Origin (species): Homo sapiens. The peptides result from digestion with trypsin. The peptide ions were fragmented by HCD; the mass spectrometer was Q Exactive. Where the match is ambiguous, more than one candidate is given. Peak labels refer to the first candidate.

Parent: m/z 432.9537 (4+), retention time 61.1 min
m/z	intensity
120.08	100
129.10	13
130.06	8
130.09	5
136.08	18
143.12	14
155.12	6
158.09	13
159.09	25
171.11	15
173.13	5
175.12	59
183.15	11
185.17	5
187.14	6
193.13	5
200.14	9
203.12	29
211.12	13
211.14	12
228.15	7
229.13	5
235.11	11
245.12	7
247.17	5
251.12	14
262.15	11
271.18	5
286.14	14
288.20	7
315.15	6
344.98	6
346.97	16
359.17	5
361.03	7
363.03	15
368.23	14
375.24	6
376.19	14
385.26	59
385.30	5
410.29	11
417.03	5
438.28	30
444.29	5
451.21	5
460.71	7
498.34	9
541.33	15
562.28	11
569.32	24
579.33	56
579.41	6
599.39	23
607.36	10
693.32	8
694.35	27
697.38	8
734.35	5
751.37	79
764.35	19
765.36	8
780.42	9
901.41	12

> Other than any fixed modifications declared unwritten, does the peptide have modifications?
No, there is none to report.

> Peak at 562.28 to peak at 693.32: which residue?
The difference is 131.04, which corresponds to methionine (M), residue mass 131.04.

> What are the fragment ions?
120.08: F immonium; 158.09: y1-NH3; 159.09: W immonium; 175.12: y1; 245.12: y2-NH3; 251.12: a2; 262.15: y2; 359.17: y3-NH3; 376.19: y3; 451.21: y7(2+); 562.28: y4; 693.32: y5; 764.35: y6; 901.41: y7

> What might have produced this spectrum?
FMNLANHHAMWNSR, firm, 99%

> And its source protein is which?
Proteasome adapter and scaffold protein ECM29 (ECPAS, Q5VYK3), residues 1085 to 1098.